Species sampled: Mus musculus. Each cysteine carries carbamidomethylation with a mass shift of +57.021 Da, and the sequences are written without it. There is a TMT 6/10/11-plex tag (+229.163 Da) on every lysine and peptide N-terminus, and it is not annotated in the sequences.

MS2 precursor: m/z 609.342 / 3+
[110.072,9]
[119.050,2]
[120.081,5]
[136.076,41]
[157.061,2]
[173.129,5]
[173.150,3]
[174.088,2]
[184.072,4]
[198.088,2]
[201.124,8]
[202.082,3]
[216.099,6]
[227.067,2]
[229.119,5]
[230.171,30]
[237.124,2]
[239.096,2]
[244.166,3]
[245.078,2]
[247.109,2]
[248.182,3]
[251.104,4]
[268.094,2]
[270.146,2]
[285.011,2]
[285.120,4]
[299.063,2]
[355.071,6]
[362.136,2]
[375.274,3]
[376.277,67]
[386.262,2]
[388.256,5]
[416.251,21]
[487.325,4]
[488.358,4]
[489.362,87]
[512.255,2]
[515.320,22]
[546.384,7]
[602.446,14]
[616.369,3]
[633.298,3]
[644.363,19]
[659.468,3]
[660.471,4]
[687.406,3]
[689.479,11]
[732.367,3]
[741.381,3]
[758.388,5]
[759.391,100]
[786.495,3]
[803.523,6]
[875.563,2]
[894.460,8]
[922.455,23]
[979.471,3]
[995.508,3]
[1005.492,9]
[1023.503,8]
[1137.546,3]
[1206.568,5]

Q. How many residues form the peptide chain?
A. It has 11 residues.

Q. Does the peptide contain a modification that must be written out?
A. Yes, the peptide has deamidation on N4.

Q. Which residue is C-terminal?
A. K = lysine.

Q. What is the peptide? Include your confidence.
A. WVEN(deam)YTNSLLK (99%)

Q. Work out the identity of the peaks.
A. 759.391 (b4), 489.362 (y2), 376.277 (y1), 136.076 (Imm-Y), 230.171 (tag ion), 922.455 (b5), 515.320 (b2), 416.251 (b1), 644.363 (b3), 602.446 (y3), 689.479 (y4), 1005.492 (b6-H2O), 201.124 (int. SL), 1023.503 (b6), 894.460 (a5), 803.523 (y5), 216.099 (int. TN), 388.256 (a1), 173.129 (int. SL-CO), 229.119 (int. VE), 1206.568 (b8-H2O), 184.072 (int. NS-H2O), 487.325 (a2), 741.381 (b4-H2O), 1137.546 (b7), 202.082 (int. NS), 995.508 (a6), 786.495 (y5-NH3), 616.369 (a3), 245.078 (int. EN(deam)), 227.067 (int. EN(deam)-H2O), 174.088 (int. NS-CO), 198.088 (int. TN-H2O)

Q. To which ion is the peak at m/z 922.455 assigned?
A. m/z 922.455 is b5: the first 5 residues (WVENY), charge 1+.

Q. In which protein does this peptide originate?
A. Neuroserpin (Serpini1, O35684), residues 154 to 164.

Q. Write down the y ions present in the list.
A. y1, y2, y3, y4 and y5.